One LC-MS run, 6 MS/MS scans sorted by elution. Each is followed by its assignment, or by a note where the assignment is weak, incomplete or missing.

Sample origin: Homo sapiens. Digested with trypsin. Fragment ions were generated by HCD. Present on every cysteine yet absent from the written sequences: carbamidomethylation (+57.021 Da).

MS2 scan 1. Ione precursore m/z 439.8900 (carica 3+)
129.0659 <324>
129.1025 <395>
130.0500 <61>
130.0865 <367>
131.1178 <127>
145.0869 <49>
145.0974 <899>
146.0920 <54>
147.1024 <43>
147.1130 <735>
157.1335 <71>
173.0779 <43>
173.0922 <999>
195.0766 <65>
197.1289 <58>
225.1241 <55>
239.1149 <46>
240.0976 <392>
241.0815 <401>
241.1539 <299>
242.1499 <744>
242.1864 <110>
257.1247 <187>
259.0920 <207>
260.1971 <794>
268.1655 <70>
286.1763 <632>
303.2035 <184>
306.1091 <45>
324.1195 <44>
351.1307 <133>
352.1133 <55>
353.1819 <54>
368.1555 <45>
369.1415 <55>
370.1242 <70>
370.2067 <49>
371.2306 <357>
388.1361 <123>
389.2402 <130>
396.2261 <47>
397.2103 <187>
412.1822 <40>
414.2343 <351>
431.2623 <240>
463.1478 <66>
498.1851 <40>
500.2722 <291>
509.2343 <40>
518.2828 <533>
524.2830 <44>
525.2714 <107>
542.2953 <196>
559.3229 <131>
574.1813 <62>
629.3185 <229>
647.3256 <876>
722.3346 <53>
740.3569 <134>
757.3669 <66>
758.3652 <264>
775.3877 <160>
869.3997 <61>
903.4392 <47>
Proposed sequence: TALQQQEEEIK via the M+1 peak (prob. 75%) / TALQQ[+0.9840]QEEEIK (prob. 5%) / other (prob. 20%)
Protein match: KN motif and ankyrin repeat domain-containing protein 4 (KANK4, Q5T7N3) | Position in protein: 368-378
Interpreted peaks (top candidate): 129.1025 is y1-H2O, 130.0865 is y1-NH3, 145.0974 is a2, 147.1130 is y1, 173.0922 is b2, 241.0815 is internal EE-H2O, 242.1499 is internal LQ, 242.1864 is y2-H2O, 257.1247 is internal QQ, 259.0920 is internal EE, 260.1971 is y2, 268.1655 is b3-H2O, 286.1763 is b3, 370.1242 is internal EEE-H2O, 370.2067 is internal LQQ, 371.2306 is y3-H2O, 388.1361 is internal EEE, 389.2402 is y3, 396.2261 is b4-H2O, 397.2103 is b4-NH3, 414.2343 is b4, 500.2722 is y4-H2O, 518.2828 is y4, 524.2830 is b5-H2O, 525.2714 is b5-NH3, 542.2953 is b5, 629.3185 is y5-H2O, 647.3256 is y5, 757.3669 is y6-H2O, 758.3652 is y6-H2O isotope, 775.3877 is y6, 903.4392 is y7

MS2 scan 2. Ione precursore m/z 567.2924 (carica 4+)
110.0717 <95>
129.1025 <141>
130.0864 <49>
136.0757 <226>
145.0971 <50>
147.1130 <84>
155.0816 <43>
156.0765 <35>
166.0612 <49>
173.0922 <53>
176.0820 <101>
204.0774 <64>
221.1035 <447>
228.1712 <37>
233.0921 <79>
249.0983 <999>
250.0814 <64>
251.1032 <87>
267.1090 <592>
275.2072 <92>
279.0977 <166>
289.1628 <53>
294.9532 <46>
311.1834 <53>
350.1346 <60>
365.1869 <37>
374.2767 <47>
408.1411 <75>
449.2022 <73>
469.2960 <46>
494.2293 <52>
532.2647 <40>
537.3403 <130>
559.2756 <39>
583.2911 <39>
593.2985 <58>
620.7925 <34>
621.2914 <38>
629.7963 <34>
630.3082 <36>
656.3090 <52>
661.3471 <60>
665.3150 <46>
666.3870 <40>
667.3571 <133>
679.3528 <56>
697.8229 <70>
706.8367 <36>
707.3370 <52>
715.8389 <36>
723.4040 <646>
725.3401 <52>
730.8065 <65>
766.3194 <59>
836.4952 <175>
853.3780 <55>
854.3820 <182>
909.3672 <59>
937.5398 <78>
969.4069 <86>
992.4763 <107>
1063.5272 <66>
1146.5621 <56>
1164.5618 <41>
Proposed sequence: EHPGRPPSSPTDATIGQ[+0.9840]YVKK (prob. 99%)
Backbone bonds with an ion: 11 of 20 | Protein match: KN motif and ankyrin repeat domain-containing protein 4 (KANK4, Q5T7N3) | Position in protein: 546-566
Interpreted peaks: 110.0717 is imm. H, 129.1025 is y1-H2O, 130.0864 is y1-NH3, 136.0757 is imm. Y, 145.0971 is internal AT-CO, 147.1130 is y1, 155.0816 is internal PG, 173.0922 is internal AT, 228.1712 is internal VK, 249.0983 is b2-H2O, 267.1090 is b2, 275.2072 is y2, 311.1834 is internal PGR, 350.1346 is internal GQ[+0.9840]Y, 374.2767 is y3, 449.2022 is internal GQ[+0.9840]YV, 537.3403 is y4, 559.2756 is b5-H2O, 620.7925 is b12-H2O^2, 621.2914 is b12-H2O^2 isotope, 629.7963 is b12^2, 656.3090 is b13-H2O^2, 661.3471 is y12^2, 665.3150 is b13^2, 666.3870 is y5, 667.3571 is y19^3, 706.8367 is b14-H2O^2, 707.3370 is b14-H2O^2 isotope, 715.8389 is b14^2, 723.4040 is y6, 836.4952 is y7, 937.5398 is y8

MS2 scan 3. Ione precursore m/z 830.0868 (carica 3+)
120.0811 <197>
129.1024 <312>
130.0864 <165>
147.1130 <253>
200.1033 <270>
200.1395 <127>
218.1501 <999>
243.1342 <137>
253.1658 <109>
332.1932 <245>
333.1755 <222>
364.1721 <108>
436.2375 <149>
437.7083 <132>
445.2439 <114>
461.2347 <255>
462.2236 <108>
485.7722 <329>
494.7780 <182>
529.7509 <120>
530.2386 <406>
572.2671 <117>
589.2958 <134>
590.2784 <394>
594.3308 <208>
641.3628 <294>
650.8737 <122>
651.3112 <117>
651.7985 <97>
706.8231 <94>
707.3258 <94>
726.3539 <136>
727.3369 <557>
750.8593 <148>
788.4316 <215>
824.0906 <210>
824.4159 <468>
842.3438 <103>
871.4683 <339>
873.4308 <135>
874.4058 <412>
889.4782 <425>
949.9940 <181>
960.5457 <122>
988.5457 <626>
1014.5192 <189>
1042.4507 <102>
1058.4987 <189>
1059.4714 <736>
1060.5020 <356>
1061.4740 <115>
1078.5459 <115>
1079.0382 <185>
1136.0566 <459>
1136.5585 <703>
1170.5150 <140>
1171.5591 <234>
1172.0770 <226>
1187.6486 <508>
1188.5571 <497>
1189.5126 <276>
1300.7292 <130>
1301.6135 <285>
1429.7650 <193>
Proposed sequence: IRELEFTVAQLEGQFHQEN[+0.9840]AK (prob. 70%) / IRELEFTVAQLEGQFHQ[+0.9840]ENAK (prob. 30%)
Protein match: KN motif and ankyrin repeat domain-containing protein 4 (KANK4, Q5T7N3) | Position in protein: 384-404
Interpreted peaks (top candidate): 120.0811 is imm. F, 129.1024 is y1-H2O, 130.0864 is y1-NH3, 147.1130 is y1, 200.1033 is internal AQ, 200.1395 is y2-H2O, 218.1501 is y2, 243.1342 is internal EL, 253.1658 is b2-NH3, 333.1755 is y3, 364.1721 is y6^2, 436.2375 is b7-H2O^2, 437.7083 is y7^2, 445.2439 is b7^2, 462.2236 is y4, 485.7722 is b8-H2O^2, 494.7780 is b8^2, 572.2671 is y5-H2O, 590.2784 is y5, 594.3308 is b10^2, 641.3628 is b5, 650.8737 is b11^2, 651.3112 is y11^2, 706.8231 is y12-NH3^2, 707.3258 is y12-NH3^2 isotope, 727.3369 is y6, 750.8593 is y13^2, 788.4316 is b6, 824.0906 is precursor-H2O^3, 824.4159 is precursor-NH3^3, 871.4683 is b7-H2O, 874.4058 is y7, 889.4782 is b7, 949.9940 is b16^2, 960.5457 is a8, 988.5457 is b8, 1042.4507 is y9-NH3, 1078.5459 is b18^2, 1079.0382 is b18^2 isotope, 1136.0566 is b19^2, 1136.5585 is b19^2 isotope, 1170.5150 is y10-H2O, 1187.6486 is b10, 1300.7292 is b11, 1301.6135 is y11, 1429.7650 is b12

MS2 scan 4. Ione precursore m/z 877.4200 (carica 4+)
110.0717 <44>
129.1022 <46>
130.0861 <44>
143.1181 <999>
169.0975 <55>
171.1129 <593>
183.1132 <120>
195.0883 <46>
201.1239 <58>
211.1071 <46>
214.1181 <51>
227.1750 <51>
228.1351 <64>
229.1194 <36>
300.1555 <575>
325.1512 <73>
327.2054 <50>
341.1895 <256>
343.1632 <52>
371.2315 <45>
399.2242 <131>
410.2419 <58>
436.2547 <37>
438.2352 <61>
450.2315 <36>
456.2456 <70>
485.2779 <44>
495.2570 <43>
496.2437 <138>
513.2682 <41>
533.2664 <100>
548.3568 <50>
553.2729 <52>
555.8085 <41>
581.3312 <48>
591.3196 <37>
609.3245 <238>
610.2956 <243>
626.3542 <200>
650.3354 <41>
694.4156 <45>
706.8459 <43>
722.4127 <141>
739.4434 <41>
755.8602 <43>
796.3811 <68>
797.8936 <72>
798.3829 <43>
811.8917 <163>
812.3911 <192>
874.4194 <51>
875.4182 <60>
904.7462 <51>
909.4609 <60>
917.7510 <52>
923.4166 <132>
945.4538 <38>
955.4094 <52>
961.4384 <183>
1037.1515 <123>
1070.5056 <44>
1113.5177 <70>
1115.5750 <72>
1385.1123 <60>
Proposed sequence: GIEVNLLGSM[+15.9949]ESESWGHRGEENGLLWGPDGHK (prob. 90%)
Backbone bonds with an ion: 11 of 31 | Protein match: KN motif and ankyrin repeat domain-containing protein 4 (KANK4, Q5T7N3) | Position in protein: 431-462
Interpreted peaks: 110.0717 is imm. H, 129.1022 is y1-H2O, 130.0861 is y1-NH3, 143.1181 is a2, 171.1129 is b2, 195.0883 is internal GH, 201.1239 is internal EV-CO, 211.1071 is internal EV-H2O, 214.1181 is internal VN, 227.1750 is internal LL, 228.1351 is internal NL, 229.1194 is internal EV, 300.1555 is b3, 325.1512 is internal EVN-H2O, 327.2054 is internal VNL, 341.1895 is y3, 343.1632 is internal EVN, 371.2315 is a4, 399.2242 is b4, 456.2456 is internal IEVN, 495.2570 is b5-H2O, 496.2437 is b5-NH3, 513.2682 is b5, 553.2729 is y5, 609.3245 is b6-NH3, 610.2956 is y6, 626.3542 is b6, 722.4127 is b7-NH3, 739.4434 is b7, 796.3811 is y7, 909.4609 is y8, 923.4166 is y25^3

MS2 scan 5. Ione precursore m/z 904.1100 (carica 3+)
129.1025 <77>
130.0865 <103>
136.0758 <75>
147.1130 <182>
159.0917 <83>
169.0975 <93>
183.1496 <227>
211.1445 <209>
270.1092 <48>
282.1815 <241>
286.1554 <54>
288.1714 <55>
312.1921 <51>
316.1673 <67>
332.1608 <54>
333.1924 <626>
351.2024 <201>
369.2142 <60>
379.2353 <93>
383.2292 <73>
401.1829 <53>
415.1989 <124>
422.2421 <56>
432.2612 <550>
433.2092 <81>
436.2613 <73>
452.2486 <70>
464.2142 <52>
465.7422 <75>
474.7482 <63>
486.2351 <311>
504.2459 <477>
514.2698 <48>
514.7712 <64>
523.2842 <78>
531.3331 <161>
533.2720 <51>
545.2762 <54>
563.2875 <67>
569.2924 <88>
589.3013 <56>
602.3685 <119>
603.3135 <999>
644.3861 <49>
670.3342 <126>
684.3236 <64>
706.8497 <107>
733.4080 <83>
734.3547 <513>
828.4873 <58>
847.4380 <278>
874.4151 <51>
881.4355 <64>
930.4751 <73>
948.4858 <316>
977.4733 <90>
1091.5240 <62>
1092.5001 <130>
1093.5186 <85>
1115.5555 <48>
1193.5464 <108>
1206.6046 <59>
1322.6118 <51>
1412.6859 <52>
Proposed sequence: [+42.0106]-AGYTAVMITPLASAETNEDMAVVWK (prob. 90%)
Backbone bonds with an ion: 8 of 24 | Protein match: KN motif and ankyrin repeat domain-containing protein 4 (KANK4, Q5T7N3) | Position in protein: 857-881
Interpreted peaks: 129.1025 is y1-H2O, 130.0865 is y1-NH3, 136.0758 is imm. Y, 147.1130 is y1, 159.0917 is imm. W, 282.1815 is internal PLA, 312.1921 is internal ITP, 316.1673 is y2-NH3, 333.1924 is y2, 369.2142 is internal PLAS, 383.2292 is internal TPLA, 432.2612 is y3, 531.3331 is y4, 569.2924 is internal PLASAE, 602.3685 is y5, 733.4080 is y6, 977.4733 is y8, 1091.5240 is y9

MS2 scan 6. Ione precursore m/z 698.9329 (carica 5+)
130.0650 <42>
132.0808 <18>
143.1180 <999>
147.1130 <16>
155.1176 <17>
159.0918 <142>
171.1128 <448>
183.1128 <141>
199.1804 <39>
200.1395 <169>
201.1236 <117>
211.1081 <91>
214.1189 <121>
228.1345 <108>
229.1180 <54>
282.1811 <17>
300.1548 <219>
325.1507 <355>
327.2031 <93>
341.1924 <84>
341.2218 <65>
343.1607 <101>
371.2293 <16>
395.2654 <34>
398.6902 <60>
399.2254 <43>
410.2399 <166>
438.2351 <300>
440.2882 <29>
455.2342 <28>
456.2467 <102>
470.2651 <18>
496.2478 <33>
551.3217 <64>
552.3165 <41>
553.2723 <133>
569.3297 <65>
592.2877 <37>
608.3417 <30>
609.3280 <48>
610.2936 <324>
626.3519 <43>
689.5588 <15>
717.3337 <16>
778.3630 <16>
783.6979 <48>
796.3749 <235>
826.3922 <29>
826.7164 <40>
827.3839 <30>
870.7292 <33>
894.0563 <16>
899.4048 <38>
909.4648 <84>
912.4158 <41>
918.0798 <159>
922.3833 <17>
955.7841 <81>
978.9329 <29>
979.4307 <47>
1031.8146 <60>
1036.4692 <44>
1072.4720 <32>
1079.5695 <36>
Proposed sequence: GIEVNLLGSMESESWGHRGEENGLLWGPDGHK (prob. 90%)
Backbone bonds with an ion: 13 of 31 | Protein match: KN motif and ankyrin repeat domain-containing protein 4 (KANK4, Q5T7N3) | Position in protein: 431-462
Interpreted peaks: 143.1180 is a2, 147.1130 is y1, 159.0918 is imm. W, 171.1128 is b2, 200.1395 is internal NL-CO, 201.1236 is internal EV-CO, 211.1081 is internal EV-H2O, 214.1189 is internal VN, 228.1345 is internal NL, 229.1180 is internal EV, 300.1548 is b3, 325.1507 is internal EVN-H2O, 327.2031 is internal VNL, 341.1924 is y3, 341.2218 is internal NLL, 343.1607 is internal EVN, 371.2293 is a4, 398.6902 is y7^2, 399.2254 is b4, 440.2882 is internal VNLL, 455.2342 is y8^2, 456.2467 is internal IEVN, 496.2478 is b5-NH3, 553.2723 is y5, 592.2877 is y6-H2O, 608.3417 is b6-H2O, 609.3280 is b6-NH3, 610.2936 is y6, 626.3519 is b6, 717.3337 is y13-H2O^2, 778.3630 is y7-H2O, 796.3749 is y7, 826.3922 is y22^3, 909.4648 is y8, 918.0798 is y25^3, 955.7841 is y26^3, 1079.5695 is y10